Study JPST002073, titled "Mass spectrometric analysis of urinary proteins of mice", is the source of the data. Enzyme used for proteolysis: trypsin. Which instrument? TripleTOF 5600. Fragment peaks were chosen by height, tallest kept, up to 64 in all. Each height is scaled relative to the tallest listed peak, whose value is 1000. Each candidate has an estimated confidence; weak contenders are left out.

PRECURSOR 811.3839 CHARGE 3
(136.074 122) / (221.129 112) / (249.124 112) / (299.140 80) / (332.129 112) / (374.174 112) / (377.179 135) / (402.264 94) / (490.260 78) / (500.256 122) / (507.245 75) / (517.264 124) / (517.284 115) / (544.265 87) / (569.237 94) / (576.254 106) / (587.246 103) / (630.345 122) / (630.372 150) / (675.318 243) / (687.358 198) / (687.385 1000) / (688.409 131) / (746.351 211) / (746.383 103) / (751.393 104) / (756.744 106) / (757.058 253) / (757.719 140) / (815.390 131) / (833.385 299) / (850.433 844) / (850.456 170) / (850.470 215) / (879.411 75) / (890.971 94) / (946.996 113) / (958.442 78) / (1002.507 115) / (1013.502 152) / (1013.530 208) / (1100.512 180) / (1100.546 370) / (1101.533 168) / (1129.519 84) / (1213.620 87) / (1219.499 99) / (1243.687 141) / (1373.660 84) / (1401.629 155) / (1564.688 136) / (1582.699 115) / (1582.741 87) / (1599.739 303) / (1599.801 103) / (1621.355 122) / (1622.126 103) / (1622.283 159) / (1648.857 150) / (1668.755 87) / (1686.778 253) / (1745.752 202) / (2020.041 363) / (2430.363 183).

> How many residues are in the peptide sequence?
21 residues.

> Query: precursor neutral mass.
The calculation (m/z − 1.00728) × 3 returns 2431.130 Da.

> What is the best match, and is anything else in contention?
IMEAMVASPEC(+57.02)LSYYGLDNIR
Confidence: 99%
Alternatives: none found

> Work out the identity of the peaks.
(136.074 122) [immonium Y] / (221.129 112) [unknown] / (249.124 112) [unknown] / (299.140 80) [unknown] / (332.129 112) [MEA internal] / (374.174 112) [b(3)] / (377.179 135) [unknown] / (402.264 94) [unknown] / (490.260 78) [unknown] / (500.256 122) [y(4)-NH3] / (507.245 75) [unknown] / (517.264 124) [y(4)] / (517.284 115) [unknown] / (544.265 87) [unknown] / (569.237 94) [unknown] / (576.254 106) [b(5)] / (587.246 103) [PEC(+57.02)LS internal] / (630.345 122) [y(5)] / (630.372 150) [unknown] / (675.318 243) [b(6)] / (687.358 198) [unknown] / (687.385 1000) [y(6)] / (688.409 131) [unknown] / (746.351 211) [b(7)] / (746.383 103) [unknown] / (751.393 104) [unknown] / (756.744 106) [unknown] / (757.058 253) [unknown] / (757.719 140) [unknown] / (815.390 131) [b(8)-H2O] / (833.385 299) [b(8)] / (850.433 844) [y(7)] / (850.456 170) [unknown] / (850.470 215) [unknown] / (879.411 75) [y(15)^2] / (890.971 94) [unknown] / (946.996 113) [unknown] / (958.442 78) [unknown] / (1002.507 115) [unknown] / (1013.502 152) [y(8)] / (1013.530 208) [unknown] / (1100.512 180) [unknown] / (1100.546 370) [y(9)] / (1101.533 168) [unknown] / (1129.519 84) [unknown] / (1213.620 87) [y(10)] / (1219.499 99) [b(11)] / (1243.687 141) [unknown] / (1373.660 84) [y(11)] / (1401.629 155) [b(13)-H2O] / (1564.688 136) [b(14)-H2O] / (1582.699 115) [b(14)] / (1582.741 87) [y(13)-NH3] / (1599.739 303) [y(13)] / (1599.801 103) [unknown] / (1621.355 122) [unknown] / (1622.126 103) [unknown] / (1622.283 159) [unknown] / (1648.857 150) [unknown] / (1668.755 87) [y(14)-H2O] / (1686.778 253) [y(14)] / (1745.752 202) [b(15)] / (2020.041 363) [unknown] / (2430.363 183) [unknown].

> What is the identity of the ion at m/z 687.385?
mz=687.385; ion=y(6); description=the last 6 residues (GLDNIR), charge 1+

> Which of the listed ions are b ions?
b3, b5, b6, b7, b8, b11, b14 and b15.